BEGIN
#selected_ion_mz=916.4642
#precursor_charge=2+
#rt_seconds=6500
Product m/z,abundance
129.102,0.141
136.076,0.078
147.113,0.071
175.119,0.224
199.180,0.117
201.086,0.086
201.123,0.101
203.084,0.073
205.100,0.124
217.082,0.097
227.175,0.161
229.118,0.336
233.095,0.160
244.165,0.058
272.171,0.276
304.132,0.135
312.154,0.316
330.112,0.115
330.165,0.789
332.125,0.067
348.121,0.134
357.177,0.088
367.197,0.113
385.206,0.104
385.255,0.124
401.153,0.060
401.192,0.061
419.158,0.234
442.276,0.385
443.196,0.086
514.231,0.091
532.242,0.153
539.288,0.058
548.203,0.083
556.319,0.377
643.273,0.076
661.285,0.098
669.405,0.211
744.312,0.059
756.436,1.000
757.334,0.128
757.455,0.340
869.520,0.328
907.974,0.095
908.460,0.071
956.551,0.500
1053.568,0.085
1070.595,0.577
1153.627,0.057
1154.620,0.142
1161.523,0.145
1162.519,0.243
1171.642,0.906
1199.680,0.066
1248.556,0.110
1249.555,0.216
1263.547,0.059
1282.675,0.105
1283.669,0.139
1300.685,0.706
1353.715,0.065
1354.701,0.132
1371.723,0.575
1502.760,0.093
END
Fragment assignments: [(175.119, "y1+ +R"), (385.255, "y3+ +PL"), (442.276, "y4+ +G"), (556.319, "y5+ +N"), (669.405, "y6+ +L"), (756.436, "y7+ +S"), (869.520, "y8+ +I"), (956.551, "y9+ +S"), (1070.595, "y10+ +N"), (1171.642, "y11+ +T"), (1300.685, "y12+ +E"), (1371.723, "y13+ +A"), (1502.760, "y14+ +M"), (229.118, "b2+ +LD"), (330.165, "b3+ +T"), (532.242, "b5+ +MA"), (661.285, "b6+ +E"), (539.288, "y5-NH3+"), (1053.568, "y10-NH3+"), (1153.627, "y11-H2O+"), (1154.620, "y11-NH3+"), (1282.675, "y12-H2O+"), (1283.669, "y12-NH3+"), (1353.715, "y13-H2O+"), (1354.701, "y13-NH3+"), (312.154, "b3-H2O+"), (443.196, "b4-H2O+"), (514.231, "b5-H2O+"), (643.273, "b6-H2O+"), (201.123, "a2+"), (201.086, "internal AE"), (203.084, "internal MA"), (205.100, "internal TM-CO"), (217.082, "internal DT"), (233.095, "internal TM"), (304.132, "internal TMA"), (330.112, "internal DTM-H2O"), (332.125, "internal MAE"), (348.121, "internal DTM"), (419.158, "internal DTMA")]
Call: LDTMAETNSISLNGPLR (prob. 99%)
Chemical formula: C76H130N22O28S
Theoretical neutral mass: 1830.9146 Da
Share of listed intensity explained: 77%
Backbone bonds with an ion: 14 of 16
Protein: Sperm-associated antigen 5 (SPAG5, Q96R06)
Protein's organism: Homo sapiens

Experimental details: Species listed for the study: Homo sapiens and Mus musculus. Proteolysis was carried out with trypsin. Measurements were performed with Q Exactive as the instrument.